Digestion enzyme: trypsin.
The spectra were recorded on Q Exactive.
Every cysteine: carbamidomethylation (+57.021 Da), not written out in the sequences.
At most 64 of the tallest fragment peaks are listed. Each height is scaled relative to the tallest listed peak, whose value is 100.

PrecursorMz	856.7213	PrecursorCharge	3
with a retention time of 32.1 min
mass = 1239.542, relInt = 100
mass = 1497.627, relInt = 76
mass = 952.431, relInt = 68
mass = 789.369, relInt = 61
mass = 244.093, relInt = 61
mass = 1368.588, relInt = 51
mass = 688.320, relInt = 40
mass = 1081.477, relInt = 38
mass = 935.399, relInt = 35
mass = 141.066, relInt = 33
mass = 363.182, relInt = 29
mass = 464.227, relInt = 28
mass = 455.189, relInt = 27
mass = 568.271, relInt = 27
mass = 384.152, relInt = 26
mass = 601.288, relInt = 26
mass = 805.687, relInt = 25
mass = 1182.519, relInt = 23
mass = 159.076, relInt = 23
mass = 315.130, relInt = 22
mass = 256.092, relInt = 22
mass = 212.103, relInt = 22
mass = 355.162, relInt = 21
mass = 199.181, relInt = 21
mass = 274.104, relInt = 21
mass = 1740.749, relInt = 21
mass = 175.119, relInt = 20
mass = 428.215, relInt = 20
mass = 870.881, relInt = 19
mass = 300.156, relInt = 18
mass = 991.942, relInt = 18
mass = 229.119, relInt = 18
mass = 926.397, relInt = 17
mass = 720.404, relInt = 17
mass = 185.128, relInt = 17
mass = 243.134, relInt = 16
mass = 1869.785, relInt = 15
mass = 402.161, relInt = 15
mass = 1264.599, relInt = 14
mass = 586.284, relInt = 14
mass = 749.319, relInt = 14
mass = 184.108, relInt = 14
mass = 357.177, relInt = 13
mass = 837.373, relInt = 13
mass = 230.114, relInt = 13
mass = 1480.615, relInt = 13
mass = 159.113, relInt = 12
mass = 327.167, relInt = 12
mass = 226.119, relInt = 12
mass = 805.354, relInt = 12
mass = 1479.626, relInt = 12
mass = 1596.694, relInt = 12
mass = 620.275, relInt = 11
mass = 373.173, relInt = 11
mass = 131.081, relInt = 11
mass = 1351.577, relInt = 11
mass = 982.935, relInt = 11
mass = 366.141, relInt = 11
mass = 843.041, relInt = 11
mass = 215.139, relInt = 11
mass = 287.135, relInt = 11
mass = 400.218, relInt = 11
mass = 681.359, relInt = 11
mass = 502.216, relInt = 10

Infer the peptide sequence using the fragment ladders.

The neutral mass of the precursor (m/z 856.7213, 3+) is 2567.142 Da.

Beginning at water plus a proton (19.018), read the y ions from the C-terminus:
y1 175.119: +156.101 = R
y3 363.182: +188.063 = maybe G + M, or S + T; order not shown
y4 464.227: +101.045 = T
y5 601.288: +137.061 = H
y6 688.320: +87.032 = S
y7 789.369: +101.049 = T
y8 952.431: +163.062 = Y
y9 1081.477: +129.046 = E
y10 1182.519: +101.042 = T
y11 1239.542: +57.023 = G
y12 1368.588: +129.046 = E
y13 1497.627: +129.039 = E
y14 1596.694: +99.067 = V
y16 1740.749: +144.055 = maybe G + S; order not shown
y17 1869.785: +129.036 = E
From the last y ion up to MH+: 698.36 = an open gap

b ions: N-terminus first, starting mass one proton (1.007):
b2 159.076: +158.069 = maybe A + S, or G + T; order not shown
b3 230.114: +71.038 = A
b4 287.135: +57.021 = G
b5 402.161: +115.026 = D
b7 586.284: +184.123 = maybe A + L/I; order not shown

From b 586.284, y 1869.785 and the neutral mass: 113.09 = L/I

The steps fix [gap 158.069]AGD[gap 184.123]LE[gap 144.055]VEEGTEYTSHT[gap 188.063]R, where a mass stands for residues that they leave open. Any L could be I.

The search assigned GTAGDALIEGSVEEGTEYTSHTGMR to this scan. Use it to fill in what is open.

Gap 158.069 -> GT (158.069)
Gap 184.123 -> AL (184.121)
Gap 144.055 -> GS (144.053)
Gap 188.063 -> GM (188.062)
The whole peptide comes to 2567.145 Da, against 2567.142 measured.

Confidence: 99%
Ion assignments:
mz,ion
131.081,a2+
141.066,b2-H2O+
159.076,b2+
175.119,y1+
185.128,AL internal
212.103,b3-H2O+
215.139,IE-CO internal
229.119,VE internal
230.114,b3+
243.134,IE internal
244.093,AGD internal
256.092,EGS-H2O internal
274.104,EGS internal
287.135,b4+
300.156,DAL internal
315.130,AGDA internal
357.177,GDAL internal
363.182,y3+
373.173,EGSV internal
384.152,b5-H2O+
402.161,b5+
455.189,b6-H2O+
464.227,y4+
568.271,b7-H2O+
586.284,b7+
601.288,y5+
620.275,y11++
681.359,b8-H2O+
688.320,y6+
749.319,y13++
789.369,y7+
870.881,y16++
926.397,y17-H2O++
935.399,y17++
952.431,y8+
982.935,y18-H2O++
991.942,y18++
1081.477,y9+
1182.519,y10+
1239.542,y11+
1368.588,y12+
1479.626,y13-H2O+
1497.627,y13+
1596.694,y14+
1740.749,y16+
1869.785,y17+